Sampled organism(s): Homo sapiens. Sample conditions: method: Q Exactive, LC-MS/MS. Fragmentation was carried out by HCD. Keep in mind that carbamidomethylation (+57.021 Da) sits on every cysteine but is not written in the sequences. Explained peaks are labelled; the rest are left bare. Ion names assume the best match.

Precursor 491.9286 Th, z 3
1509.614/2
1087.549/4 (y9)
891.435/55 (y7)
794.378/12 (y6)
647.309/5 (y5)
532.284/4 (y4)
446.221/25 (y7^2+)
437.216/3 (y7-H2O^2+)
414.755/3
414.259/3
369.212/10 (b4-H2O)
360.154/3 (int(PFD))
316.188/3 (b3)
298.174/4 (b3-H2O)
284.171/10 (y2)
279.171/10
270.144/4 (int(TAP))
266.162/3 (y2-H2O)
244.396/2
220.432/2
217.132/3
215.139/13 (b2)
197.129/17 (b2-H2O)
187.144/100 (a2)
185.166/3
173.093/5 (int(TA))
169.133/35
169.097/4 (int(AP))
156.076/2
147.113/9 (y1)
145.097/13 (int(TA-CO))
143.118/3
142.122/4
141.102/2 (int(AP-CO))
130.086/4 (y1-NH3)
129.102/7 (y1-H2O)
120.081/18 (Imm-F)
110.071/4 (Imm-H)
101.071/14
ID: TITAPVPFDFTHK
ID confidence: 0.99
Mods: none
Elemental formula: C70H104N16O19
Precursor error: -1.6 ppm
Bonds covered: 9 of 12
From protein: Elongation factor G, mitochondrial (GFM1, Q96RP9)
Residues: 528-540
Organism: Homo sapiens
Precursor neutral mass: 1472.764 Da
Residues whose order the peaks leave open: T1-I2, P5-V6, F10-T11